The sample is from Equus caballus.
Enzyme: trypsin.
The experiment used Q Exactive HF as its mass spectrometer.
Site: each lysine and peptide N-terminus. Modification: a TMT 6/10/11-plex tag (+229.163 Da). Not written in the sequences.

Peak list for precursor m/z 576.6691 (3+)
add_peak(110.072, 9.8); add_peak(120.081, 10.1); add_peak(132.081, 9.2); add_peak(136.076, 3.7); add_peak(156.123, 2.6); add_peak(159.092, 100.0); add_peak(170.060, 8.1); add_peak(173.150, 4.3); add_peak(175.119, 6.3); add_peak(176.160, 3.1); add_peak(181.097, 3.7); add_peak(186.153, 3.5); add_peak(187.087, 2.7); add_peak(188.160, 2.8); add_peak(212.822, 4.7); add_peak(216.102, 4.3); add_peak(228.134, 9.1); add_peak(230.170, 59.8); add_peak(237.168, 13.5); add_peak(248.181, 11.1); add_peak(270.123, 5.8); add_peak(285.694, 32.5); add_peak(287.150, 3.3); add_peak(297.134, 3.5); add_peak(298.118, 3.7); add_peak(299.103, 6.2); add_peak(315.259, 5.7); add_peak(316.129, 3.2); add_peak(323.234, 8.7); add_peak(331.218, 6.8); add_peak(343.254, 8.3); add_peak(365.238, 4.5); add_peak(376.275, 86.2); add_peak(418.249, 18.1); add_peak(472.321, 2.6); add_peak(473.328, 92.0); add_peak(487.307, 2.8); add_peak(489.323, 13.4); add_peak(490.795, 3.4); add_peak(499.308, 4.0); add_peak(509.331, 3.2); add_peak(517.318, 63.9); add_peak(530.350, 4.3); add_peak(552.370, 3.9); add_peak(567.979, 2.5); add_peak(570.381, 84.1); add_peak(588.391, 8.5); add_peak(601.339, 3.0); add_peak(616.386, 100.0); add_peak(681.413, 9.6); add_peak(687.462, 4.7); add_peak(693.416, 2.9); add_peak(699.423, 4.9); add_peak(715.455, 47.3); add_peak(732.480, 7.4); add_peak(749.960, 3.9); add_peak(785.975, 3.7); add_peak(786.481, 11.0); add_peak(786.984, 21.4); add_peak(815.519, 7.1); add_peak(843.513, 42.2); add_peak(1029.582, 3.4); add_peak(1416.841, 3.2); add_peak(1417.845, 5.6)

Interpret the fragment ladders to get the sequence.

A neutral mass of 1726.985 Da follows from the precursor at m/z 576.6691 with charge 3+.

y series, C-terminal residue first, counted from water plus a proton (19.018):
y1 376.275: +357.257 = K(+229.16)
y2 473.328: +97.053 = P
y3 570.381: +97.053 = P
y4 699.423: +129.042 = E
Last y ion to MH+: 1028.57 = a gap, left open

Here is the b series, read from the N-terminus and starting from a proton (1.007):
b1 331.218: +330.211 = T with the terminal +229.16
b2 418.249: +87.031 = S
b3 517.318: +99.069 = V
b4 616.386: +99.068 = V
b5 715.455: +99.069 = V
b6 843.513: +128.058 = Q

From b 843.513, y 699.423 and the neutral mass: 186.06 = W

The spectrum is assigned to TSVVVQWEPPK, calculated mass 1727.002 Da.

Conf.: 0.99
Interpreted peaks: 159.092 -> W immonium; 228.134 -> internal VQ; 230.170 -> intact tag; 237.168 -> y(2)(2+); 285.694 -> y(3)(2+); 298.118 -> internal WE-H2O; 316.129 -> internal WE; 331.218 -> b(1); 376.275 -> y(1); 418.249 -> b(2); 473.328 -> y(2); 489.323 -> a(3); 499.308 -> b(3)-H2O; 517.318 -> b(3); 552.370 -> y(3)-H2O; 570.381 -> y(3); 588.391 -> a(4); 616.386 -> b(4); 681.413 -> y(4)-H2O; 687.462 -> a(5); 699.423 -> y(4); 715.455 -> b(5); 815.519 -> a(6); 843.513 -> b(6)